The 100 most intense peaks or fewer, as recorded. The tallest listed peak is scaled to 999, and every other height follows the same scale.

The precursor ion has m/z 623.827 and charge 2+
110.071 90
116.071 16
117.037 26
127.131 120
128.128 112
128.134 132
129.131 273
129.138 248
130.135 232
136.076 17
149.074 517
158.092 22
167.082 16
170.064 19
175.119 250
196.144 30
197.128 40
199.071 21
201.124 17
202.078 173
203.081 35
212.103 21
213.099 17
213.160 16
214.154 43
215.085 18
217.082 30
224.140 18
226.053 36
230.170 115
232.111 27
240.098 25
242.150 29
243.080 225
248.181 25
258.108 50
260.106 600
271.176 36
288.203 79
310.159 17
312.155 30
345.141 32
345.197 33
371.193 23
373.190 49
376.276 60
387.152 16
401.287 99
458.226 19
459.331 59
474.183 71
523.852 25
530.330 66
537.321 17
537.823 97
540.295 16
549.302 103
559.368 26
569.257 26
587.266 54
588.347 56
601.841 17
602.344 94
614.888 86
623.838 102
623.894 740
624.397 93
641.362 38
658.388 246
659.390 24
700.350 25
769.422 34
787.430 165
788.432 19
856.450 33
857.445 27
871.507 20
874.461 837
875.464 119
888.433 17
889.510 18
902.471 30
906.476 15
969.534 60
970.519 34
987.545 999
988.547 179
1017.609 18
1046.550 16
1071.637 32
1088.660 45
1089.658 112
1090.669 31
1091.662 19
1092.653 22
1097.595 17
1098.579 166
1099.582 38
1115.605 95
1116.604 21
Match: MQLSEQEIIR (almost certain, 99%)
Modified residues: none | Explained intensity: 65% | Backbone bonds with an ion: 9 of 9 | Neutral mass: 1245.639 Da
Assigned peaks: y8 (987.545) | y7 (874.461) | b2 (260.106) | reporter ion (129.131) | y1 (175.119) | reporter ion (129.138) | y5 (658.388) | reporter ion (130.135) | b2-NH3 (243.080) | y8 isotope (988.547) | y9-NH3 (1098.579) | y6 (787.430) | reporter ion (128.134) | reporter ion (127.131) | y7 isotope (875.464) | reporter ion (128.128) | y9-H2O 2+ (549.302) | y3 (401.287) | y9 (1115.605) | y2 (288.203) | int SEQE (474.183) | y4 (530.330) | y8-H2O (969.534) | int EQ (258.108) | b3 (373.190) | int QL-CO (214.154) | y5-NH3 (641.362) | y9-NH3 isotope (1099.582) | y2-NH3 (271.176) | y8-NH3 (970.519) | y6-H2O (769.422) | a3 (345.197) | y7-H2O (856.450) | int SEQ (345.141) | int SE (217.082) | int QL (242.150) | a2 (232.111) | int EQ-H2O (240.098) | y5 isotope (659.390) | int QEI (371.193) | y1-NH3 (158.092) | int SE-H2O (199.071) | y9 isotope (1116.604) | y6 isotope (788.432) | int QLSE (458.226) | y9-H2O (1097.595) | int LS (201.124) | int EQE (387.152)

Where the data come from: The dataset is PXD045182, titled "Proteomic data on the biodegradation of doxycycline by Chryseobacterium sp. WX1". Sample: Chryseobacterium sp. P567. The proteins had been digested by trypsin. Instrument = Orbitrap Exploris 480; fragmentation = HCD.